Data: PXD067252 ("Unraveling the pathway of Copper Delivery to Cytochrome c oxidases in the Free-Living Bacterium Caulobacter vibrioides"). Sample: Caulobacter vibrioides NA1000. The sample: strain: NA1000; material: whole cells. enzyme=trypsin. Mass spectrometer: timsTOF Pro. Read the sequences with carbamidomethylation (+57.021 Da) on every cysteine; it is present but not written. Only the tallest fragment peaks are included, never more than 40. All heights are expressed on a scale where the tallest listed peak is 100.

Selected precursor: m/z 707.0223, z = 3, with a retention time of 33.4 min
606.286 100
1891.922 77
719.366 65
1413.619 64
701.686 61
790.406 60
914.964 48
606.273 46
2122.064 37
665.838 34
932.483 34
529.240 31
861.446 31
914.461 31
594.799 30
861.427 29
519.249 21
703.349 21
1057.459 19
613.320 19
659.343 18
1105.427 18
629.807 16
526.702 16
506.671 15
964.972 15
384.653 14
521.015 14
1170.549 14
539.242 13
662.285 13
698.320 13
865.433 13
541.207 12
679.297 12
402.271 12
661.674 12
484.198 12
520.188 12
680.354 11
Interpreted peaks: 519.25 y4 | 529.24 b9-NH3²⁺ | 606.29 y5 | 629.81 b11²⁺ | 719.37 y6 | 790.41 y7 | 861.45 y8 | 914.46 y9-H2O | 932.48 y9 | 1057.46 b9-NH3 | 1170.55 b10-NH3 | 1891.92 y17
Candidate: QVDM[+15.9949]TRPETLAAAISDQTR (confidence 0.90)
Modified residues: oxidation on M4 | Formula: C86H147N27O33S | Theoretical neutral mass: 2118.0375 Da | Error: +3.6 ppm | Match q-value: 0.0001 | Protein match: L-methionine gamma-lyase (CCNA_03271, A0A0H3CCV9) | Position in protein: 132-150 | Species: Caulobacter vibrioides | Observed mass: 2118.045 Da | Order taken from the database: Q1-V2, D3-L10, D16-R19